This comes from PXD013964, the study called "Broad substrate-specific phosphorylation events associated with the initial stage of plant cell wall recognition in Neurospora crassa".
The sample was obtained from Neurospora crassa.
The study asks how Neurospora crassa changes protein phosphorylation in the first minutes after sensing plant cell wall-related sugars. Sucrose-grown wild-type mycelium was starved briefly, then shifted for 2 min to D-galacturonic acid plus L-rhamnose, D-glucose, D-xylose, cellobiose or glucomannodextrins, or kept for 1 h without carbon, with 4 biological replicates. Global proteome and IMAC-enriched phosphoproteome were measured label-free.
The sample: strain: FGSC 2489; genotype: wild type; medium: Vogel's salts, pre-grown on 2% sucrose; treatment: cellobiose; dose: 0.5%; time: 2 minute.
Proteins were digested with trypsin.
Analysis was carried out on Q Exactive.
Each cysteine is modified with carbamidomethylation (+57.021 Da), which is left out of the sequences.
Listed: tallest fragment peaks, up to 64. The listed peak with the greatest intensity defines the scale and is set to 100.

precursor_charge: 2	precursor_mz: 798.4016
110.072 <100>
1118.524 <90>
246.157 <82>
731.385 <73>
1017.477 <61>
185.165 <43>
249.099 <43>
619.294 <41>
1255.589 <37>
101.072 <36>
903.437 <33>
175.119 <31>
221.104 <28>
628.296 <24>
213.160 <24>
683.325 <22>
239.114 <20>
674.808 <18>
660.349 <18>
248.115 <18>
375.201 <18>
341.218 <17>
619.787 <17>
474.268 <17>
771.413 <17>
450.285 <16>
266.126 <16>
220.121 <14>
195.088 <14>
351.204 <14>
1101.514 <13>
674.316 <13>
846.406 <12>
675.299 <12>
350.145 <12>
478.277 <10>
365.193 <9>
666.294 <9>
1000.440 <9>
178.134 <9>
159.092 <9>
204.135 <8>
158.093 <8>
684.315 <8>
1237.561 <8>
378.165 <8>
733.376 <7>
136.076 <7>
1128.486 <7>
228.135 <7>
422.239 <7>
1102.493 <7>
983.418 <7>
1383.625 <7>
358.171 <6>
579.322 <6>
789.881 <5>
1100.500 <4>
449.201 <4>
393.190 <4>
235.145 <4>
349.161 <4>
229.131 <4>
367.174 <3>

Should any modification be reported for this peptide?
None to report.

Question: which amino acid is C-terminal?
R, that is, arginine.

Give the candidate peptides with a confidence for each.
IVQHTNGDAWVEAR
Certainty: 99%
Lower-ranked matches: none

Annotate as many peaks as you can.
101.07	imm(Q)
110.07	imm(H)
158.09	y1-17
159.09	imm(W)
175.12	y1
185.17	a2
213.16	b2
221.10	internal HT-18
228.14	internal VQ
229.13	y2-17
239.11	internal HT
246.16	y2
266.13	internal QH
341.22	b3
349.16	internal QHT-18
358.17	y3-17
365.19	internal VQH
367.17	internal QHT
375.20	y3
450.29	a4
474.27	y4
478.28	b4
579.32	b5
619.29	y11-18^2+
619.79	y11-17^2+
628.30	y11^2+
660.35	y5
683.33	y12-18^2+
731.39	y6
789.88	p-17^2+
846.41	y7
903.44	y8
1000.44	y9-17
1017.48	y9
1100.50	y10-18
1118.52	y10
1237.56	y11-18
1255.59	y11
1383.63	y12

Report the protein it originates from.
Iron-sulfur cluster biogenesis chaperone, mitochondrial (hsp70-5, Q7RVX2), residues 136 to 149.